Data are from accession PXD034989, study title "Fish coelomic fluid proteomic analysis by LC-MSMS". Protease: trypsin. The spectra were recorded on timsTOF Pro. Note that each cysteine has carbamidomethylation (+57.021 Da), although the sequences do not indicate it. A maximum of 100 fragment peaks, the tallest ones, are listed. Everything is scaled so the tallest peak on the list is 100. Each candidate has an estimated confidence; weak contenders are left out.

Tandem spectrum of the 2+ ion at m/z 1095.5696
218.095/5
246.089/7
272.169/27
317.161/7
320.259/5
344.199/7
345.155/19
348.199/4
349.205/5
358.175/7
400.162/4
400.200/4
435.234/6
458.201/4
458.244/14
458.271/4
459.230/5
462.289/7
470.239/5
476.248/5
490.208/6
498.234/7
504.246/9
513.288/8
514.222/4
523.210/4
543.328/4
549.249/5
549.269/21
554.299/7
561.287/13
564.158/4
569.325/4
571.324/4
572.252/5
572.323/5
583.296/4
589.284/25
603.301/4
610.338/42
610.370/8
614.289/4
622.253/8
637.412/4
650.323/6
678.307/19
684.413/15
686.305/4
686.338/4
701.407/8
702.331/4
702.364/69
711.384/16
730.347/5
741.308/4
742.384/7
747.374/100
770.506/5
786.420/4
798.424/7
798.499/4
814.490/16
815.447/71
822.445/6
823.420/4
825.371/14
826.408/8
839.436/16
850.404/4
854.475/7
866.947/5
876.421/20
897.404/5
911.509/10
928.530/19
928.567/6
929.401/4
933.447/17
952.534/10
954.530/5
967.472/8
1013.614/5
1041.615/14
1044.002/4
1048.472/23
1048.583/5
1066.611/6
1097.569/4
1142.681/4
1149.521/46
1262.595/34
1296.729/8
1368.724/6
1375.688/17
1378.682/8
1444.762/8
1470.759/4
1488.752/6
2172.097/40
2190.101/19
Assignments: y2 +PR at 272.169, y3 +Y at 435.234, y5 +NT at 650.323, y6 +P at 747.374, y7 +E at 876.421, y8 +G at 933.447, y9 +D at 1048.472, y10 +T at 1149.521, y11 +L at 1262.595, y12 +L at 1375.688, y13 +I at 1488.752, y15(2+) +MI at 866.947, b2 +NM at 246.089, b3 +V at 345.155, b4 +L at 458.244, b5 +M at 589.284, b6 +I at 702.364, b7 +I at 815.447, b8 +L at 928.530, b9 +L at 1041.615, b10 +T at 1142.681, y6-NH3 at 730.347, y13-H2O at 1470.759, b5-NH3 at 572.252, b7-NH3 at 798.424, b8-NH3 at 911.509, b12-H2O at 1296.729, a2 at 218.095, a3 at 317.161, a5 at 561.287, a9 at 1013.614, int MVL at 344.199
Rank 1: NMVLMIILLTDGEPNTYPR
Confidence: confident
PTMs: none | Elemental formula: C97H160N24O29S2 | Monoisotopic mass: 2189.1224 Da | Error: +1.0 ppm | Explained intensity: 54% | Bonds covered: 15 of 18 | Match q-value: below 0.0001 | Precursor neutral mass: 2189.125 Da | Order not fixed by the main ion series: N1-M2, N15-T16, P18-R19